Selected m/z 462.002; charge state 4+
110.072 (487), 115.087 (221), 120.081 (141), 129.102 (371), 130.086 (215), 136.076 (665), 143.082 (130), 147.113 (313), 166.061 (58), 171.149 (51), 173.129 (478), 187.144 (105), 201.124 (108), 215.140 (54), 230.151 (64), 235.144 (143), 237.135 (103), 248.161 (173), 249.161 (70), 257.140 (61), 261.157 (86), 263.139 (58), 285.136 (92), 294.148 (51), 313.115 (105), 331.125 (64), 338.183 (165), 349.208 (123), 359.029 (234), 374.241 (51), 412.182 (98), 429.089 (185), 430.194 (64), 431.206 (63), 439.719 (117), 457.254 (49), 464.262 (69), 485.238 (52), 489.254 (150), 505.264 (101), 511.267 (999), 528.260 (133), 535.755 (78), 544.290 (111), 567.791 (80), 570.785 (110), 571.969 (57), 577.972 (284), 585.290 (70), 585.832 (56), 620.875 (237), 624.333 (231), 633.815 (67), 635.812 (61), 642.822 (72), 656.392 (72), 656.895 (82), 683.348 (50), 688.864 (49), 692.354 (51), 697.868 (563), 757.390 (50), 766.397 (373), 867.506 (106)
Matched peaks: 147.113 (y1+), 248.161 (y2+), 349.208 (y3+), 567.791 (y10++), 624.333 (y11++), 697.868 (y12++), 766.397 (y13++), 511.267 (y13+++), 544.290 (y14+++), 577.972 (y15+++), 215.140 (b2+), 692.354 (b12++), 129.102 (y1-H2O+), 130.086 (y1-NH3+), 230.151 (y2-H2O+), 338.183 (y6-NH3++), 688.864 (y12-H2O++), 757.390 (y13-H2O++), 683.348 (b12-H2O++), 187.144 (a2+), 173.129 (int(TV-CO)), 201.124 (int(TV)), 237.135 (int(VH)), 257.140 (int(HF-CO)), 285.136 (int(HF)), 110.072 (imm H), 120.081 (imm F)
Candidate: ITVHFINRDGETLTTK [very strong, 99%]
Mods: none
Elemental formula: C81H133N23O26
Monoisotopic mass: 1843.9792 Da
Bond coverage: 10 of 15
From protein: Adrenodoxin, mitochondrial (FDX1, P10109)
Protein's organism: Homo sapiens
Observed mass: 1843.979 Da
Residues whose order the peaks leave open: N7-T12

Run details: This one is from Homo sapiens. Recorded for this sample: method: Q Exactive, LC-MS/MS. Digestion: trypsin. Note that fragmentation was by HCD.